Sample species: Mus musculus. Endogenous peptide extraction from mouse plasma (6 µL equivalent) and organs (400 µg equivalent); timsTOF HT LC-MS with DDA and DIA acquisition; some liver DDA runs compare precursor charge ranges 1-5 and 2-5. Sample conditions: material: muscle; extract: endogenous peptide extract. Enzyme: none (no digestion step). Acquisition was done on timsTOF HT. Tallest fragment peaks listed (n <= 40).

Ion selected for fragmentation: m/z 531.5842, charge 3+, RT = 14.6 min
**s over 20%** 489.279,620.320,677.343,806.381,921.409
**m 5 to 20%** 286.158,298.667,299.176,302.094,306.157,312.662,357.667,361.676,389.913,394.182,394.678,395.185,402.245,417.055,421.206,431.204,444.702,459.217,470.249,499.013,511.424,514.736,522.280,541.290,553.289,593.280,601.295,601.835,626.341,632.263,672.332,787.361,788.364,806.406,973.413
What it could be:
  HKGFAMDEGMSQVR (99%)
Mods: none; Intensity explained: 65%; Order not fixed by the main ion series: H1-F4, Q12-R14
Assigned peaks: b3-NH3 = 306.16 | b7(2+) = 394.18 | y7-NH3(2+) = 395.19 | y3 = 402.25 | b4 = 470.25 | y4 = 489.28 | b5 = 541.29 | y5 = 620.32 | b6 = 672.33 | y6 = 677.34 | b7 = 787.36 | y7-H2O = 788.36 | y7 = 806.38 | y8 = 921.41 | b9 = 973.41